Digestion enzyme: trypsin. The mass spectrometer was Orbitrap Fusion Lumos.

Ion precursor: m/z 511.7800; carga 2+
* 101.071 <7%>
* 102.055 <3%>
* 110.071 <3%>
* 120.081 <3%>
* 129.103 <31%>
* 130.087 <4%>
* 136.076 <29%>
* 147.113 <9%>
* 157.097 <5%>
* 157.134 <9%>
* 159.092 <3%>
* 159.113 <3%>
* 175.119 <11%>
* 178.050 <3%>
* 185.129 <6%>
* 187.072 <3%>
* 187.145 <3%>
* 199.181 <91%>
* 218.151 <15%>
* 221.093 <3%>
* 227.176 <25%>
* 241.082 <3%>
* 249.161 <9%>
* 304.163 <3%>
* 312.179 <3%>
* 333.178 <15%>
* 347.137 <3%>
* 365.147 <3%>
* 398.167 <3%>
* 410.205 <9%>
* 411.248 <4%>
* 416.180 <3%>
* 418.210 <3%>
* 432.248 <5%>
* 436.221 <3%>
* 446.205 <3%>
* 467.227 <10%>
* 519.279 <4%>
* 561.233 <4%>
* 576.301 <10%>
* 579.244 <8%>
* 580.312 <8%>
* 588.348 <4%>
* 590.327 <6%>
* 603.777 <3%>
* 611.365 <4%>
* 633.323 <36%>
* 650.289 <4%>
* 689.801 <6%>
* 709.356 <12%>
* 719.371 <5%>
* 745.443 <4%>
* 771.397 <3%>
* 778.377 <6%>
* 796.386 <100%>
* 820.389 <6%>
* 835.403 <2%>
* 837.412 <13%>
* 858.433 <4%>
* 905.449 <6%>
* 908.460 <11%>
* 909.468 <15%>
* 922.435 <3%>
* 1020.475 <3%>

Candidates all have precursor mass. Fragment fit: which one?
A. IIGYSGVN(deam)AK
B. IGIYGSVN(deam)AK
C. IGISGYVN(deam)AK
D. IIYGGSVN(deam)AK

D
The number of matched b and y ions is 8 for A, 7 for B, 5 for C and 10 for D.

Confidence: confident
Ion assignments: 147.113: y1 | 218.151: y2 | 333.178: y3 | 432.248: y4 | 519.279: y5 | 576.301: y6 | 633.323: y7 | 796.386: y8 | 909.468: y9 | 227.176: b2 | 129.103: y1-H2O | 130.087: y1-NH3 | 778.377: y8-H2O | 858.433: b9-H2O | 199.181: a2 | 187.072: internal N(deam)A | 221.093: internal YG | 365.147: internal YGGS | 136.076: imm(Y)